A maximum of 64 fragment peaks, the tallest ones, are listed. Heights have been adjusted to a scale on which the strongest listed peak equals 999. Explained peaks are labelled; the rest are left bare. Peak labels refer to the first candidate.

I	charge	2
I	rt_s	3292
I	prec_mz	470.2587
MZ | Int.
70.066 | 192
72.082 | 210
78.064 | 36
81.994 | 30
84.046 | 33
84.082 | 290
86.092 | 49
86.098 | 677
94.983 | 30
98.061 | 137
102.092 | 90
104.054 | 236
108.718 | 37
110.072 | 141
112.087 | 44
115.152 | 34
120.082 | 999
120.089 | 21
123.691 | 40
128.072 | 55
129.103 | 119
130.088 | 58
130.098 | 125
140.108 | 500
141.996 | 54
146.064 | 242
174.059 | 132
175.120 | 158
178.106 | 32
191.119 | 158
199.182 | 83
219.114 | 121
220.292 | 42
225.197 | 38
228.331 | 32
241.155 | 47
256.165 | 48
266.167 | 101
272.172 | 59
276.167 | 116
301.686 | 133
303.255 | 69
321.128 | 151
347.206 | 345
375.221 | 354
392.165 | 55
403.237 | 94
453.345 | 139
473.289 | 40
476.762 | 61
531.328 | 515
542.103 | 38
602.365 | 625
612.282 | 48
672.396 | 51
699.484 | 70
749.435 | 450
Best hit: unknown

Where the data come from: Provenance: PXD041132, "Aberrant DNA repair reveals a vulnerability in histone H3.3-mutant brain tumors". The sample material stems from Homo sapiens. Sample conditions: strain: U2OS; material: cells (histone gel bands from total extract). The digesting enzyme was trypsin. Run on Q Exactive HF, fragmented with HCD.